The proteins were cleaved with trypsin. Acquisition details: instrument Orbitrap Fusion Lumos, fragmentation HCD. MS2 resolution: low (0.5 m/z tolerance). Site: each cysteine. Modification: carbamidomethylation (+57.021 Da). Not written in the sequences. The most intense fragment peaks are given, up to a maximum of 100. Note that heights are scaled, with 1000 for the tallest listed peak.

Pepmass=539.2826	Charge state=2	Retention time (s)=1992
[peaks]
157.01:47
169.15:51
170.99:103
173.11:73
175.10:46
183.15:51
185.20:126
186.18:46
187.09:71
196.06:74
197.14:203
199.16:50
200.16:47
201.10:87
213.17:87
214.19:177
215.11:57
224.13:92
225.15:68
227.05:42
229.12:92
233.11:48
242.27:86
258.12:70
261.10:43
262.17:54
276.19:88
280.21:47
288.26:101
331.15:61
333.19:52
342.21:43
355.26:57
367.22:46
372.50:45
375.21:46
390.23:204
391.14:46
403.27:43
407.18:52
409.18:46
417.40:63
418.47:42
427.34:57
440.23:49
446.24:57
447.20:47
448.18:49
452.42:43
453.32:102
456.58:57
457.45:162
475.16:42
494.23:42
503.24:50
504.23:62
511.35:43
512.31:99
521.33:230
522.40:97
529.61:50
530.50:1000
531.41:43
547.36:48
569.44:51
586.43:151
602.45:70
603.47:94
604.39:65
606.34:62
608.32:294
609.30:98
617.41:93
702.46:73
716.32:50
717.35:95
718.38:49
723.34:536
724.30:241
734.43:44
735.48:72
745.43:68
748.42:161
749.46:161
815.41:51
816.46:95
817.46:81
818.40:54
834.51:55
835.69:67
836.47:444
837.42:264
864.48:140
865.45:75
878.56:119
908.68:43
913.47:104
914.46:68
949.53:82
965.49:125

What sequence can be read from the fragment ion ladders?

Charge 2+ and m/z 539.2826 put the neutral mass of the precursor at 1076.551 Da.

y series, C-terminal residue first, counted from water plus a proton (19.018):
y2 276.19: +257.17 = possibly A + W, or C(+57.02) + P, or E + K/Q, or R + T (order not shown)
y3 333.19: +57.00 = G
y4 390.23: +57.04 = G
y6 608.32: +218.09 = possibly A + F, or A + M(+15.99), or M + S (order not shown)
y7 723.34: +115.02 = D
y8 836.47: +113.13 = L/I
y9 949.53: +113.06 = L/I
Difference between MH+ and the last y ion: 128.03 = K/Q

b series, reading in from the N-terminus, initial value a proton (1.007):
b2 242.27: +241.26 = possibly K/Q + L/I (order not shown)
b3 355.26: +112.99 = L/I
b ion 745.43: +390.17 = an open gap
Remainder from the last b ion to MH+ minus water: 314.12 = possibly K/Q + W (order not shown)

Result: (K/Q)LLD{218.09}GG{257.17}, incomplete where a mass is shown. L is written for L/I.

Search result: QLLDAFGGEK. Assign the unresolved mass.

AF weighs 218.106, for the gap of 218.09.
EK weighs 257.138, for the gap of 257.17.
The peptide's calculated mass is 1076.550 Da.

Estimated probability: 99%
Fragment ions: a2+ 214.19; b2-H2O+ 224.13; b2+ 242.27; y2-H2O+ 258.12; y2+ 276.19; y3+ 333.19; b3+ 355.26; y4+ 390.23; y4+ 13C 391.14; b4-NH3+ 453.32; p-H2O++ 530.50; y6+ 608.32; y6+ 13C 609.30; y7+ 723.34; y7+ 13C 724.30; b7+ 745.43; y8+ 836.47; y8+ 13C 837.42; b9-H2O+ 913.47; y9+ 949.53